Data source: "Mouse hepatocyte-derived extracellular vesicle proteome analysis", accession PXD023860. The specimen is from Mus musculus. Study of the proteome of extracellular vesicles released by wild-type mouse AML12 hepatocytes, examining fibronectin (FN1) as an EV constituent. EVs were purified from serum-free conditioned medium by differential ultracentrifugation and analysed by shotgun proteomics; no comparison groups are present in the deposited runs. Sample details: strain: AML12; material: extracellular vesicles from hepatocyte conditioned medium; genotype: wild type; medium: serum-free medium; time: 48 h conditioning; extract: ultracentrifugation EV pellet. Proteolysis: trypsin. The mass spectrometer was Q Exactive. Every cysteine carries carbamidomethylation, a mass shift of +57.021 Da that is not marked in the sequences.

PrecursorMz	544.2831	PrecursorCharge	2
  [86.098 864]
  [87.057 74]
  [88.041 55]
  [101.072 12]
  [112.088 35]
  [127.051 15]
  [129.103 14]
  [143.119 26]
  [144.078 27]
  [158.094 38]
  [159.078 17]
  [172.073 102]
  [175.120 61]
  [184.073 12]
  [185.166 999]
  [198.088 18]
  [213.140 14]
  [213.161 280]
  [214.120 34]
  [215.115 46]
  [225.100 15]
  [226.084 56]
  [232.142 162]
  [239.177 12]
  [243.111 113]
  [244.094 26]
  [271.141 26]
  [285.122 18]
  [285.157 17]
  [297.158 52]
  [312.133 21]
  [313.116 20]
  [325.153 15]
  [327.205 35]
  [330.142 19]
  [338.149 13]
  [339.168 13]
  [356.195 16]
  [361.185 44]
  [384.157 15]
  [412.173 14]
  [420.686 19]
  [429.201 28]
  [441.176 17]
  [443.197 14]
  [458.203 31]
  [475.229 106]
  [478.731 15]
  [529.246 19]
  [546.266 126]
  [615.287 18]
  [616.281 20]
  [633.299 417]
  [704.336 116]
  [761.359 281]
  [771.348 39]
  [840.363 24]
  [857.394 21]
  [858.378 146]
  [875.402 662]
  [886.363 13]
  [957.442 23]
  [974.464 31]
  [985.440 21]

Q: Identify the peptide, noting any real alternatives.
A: LVNGASANEGR 99%

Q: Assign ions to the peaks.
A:
imm(L/I): 86.098
imm(N): 87.057
imm(R-NH3): 112.088
int. NG-CO: 144.078
y1-NH3: 158.094
int. AS: 159.078
int. NG: 172.073
y1: 175.120
a2: 185.166
b2: 213.161
int. VN: 214.120
y2-NH3: 215.115
int. NE-H2O: 226.084
y2: 232.142
int. NGA: 243.111
int. NE: 244.094
int. VNG: 271.141
b3: 327.205
int. NGAS: 330.142
y3: 361.185
y9-H2O++: 429.201
y4-NH3: 458.203
y4: 475.229
y10-H2O++: 478.731
y5: 546.266
y6-H2O: 615.287
y6: 633.299
y7: 704.336
y8: 761.359
y9-H2O: 857.394
y9-NH3: 858.378
y9: 875.402
y10-NH3: 957.442
y10: 974.464

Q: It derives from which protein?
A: Galectin-3-binding protein (Lgals3bp, Q07797), residues 26 to 36.

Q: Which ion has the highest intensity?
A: The peak at m/z 185.166 is a2: the first 2 residues (LV), charge 1+, minus CO.

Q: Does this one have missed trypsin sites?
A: It has none.

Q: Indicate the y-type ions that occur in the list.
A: y1, y2, y3, y4, y5, y6, y7, y8, y9 and y10.